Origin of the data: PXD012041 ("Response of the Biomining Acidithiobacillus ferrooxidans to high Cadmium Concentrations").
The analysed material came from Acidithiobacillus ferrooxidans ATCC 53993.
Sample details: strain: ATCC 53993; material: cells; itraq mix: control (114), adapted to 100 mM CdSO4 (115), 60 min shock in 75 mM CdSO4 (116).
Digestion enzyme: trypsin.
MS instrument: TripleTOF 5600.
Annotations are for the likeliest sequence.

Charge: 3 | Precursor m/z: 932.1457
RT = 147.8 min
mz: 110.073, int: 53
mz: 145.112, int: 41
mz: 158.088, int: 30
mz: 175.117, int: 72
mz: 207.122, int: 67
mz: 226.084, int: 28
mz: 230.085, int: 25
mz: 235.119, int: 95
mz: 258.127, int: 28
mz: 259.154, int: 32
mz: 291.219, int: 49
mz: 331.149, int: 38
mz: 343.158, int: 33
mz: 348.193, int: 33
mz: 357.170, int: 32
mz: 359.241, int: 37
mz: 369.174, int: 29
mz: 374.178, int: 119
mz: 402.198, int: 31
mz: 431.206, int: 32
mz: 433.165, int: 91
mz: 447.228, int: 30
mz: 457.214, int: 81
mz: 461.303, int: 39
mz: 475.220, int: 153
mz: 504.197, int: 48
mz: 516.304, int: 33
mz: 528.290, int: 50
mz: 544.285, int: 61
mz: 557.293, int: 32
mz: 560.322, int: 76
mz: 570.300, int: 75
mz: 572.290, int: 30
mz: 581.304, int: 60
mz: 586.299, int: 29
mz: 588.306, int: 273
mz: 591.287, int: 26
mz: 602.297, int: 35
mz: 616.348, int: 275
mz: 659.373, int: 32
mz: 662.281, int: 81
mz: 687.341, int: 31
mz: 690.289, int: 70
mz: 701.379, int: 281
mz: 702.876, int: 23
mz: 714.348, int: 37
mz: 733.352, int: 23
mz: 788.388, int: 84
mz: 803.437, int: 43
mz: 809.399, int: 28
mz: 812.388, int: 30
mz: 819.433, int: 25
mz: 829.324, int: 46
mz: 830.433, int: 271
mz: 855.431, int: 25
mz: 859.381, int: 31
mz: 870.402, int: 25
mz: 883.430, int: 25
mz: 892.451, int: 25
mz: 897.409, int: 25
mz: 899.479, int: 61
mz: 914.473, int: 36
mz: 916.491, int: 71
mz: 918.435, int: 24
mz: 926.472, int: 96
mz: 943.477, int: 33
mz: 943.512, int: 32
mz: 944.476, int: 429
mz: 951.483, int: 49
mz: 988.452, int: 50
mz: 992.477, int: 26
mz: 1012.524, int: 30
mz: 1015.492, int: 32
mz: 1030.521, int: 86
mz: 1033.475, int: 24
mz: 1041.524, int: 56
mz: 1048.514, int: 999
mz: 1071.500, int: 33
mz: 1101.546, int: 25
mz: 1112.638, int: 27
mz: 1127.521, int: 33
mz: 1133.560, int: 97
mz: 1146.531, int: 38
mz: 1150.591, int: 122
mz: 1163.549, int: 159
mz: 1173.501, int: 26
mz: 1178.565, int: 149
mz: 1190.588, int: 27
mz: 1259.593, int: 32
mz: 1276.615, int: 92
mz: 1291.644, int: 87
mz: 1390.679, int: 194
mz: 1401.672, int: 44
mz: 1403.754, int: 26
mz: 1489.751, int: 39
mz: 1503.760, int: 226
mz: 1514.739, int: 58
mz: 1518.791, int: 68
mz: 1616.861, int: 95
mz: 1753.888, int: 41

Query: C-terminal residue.
The residue is arginine (R).

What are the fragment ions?
mz,ion
1048.514,y9
944.476,b7
701.379,b5
616.348,y5
588.306,b4
830.433,b6
1503.760,y13
1390.679,y12
1163.549,y10
475.220,b3
1178.565,b9
1150.591,a9
374.178,b2
926.472,p-NH3+++
235.119,internal PH
1616.861,y14
1276.615,y11
1291.644,b10
1030.521,y9-H2O
788.388,y7
457.214,b3-H2O
570.300,b4-H2O
175.117,y1
1518.791,b12
207.122,internal PH-CO
1041.524,b8
110.073,imm(H)
528.290,y4-NH3
951.483,y8
1753.888,y15
1146.531,y10-NH3
359.241,y3
714.348,y6-NH3
343.158,internal NID
259.154,b1
1259.593,y11-NH3
687.341,y12-NH3++
447.228,a3
158.088,y1-NH3
702.876,b11++

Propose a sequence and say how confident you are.
(itraq4)-NDTLLENPHLINIDPYGDAWIAR
Chance of being right: 0.99

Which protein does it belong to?
Glycine cleavage system H protein (gcvH, B7J962), residues 87 to 109.

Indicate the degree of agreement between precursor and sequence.
Calculated m/z 932.1475 implies an error of -2.0 ppm.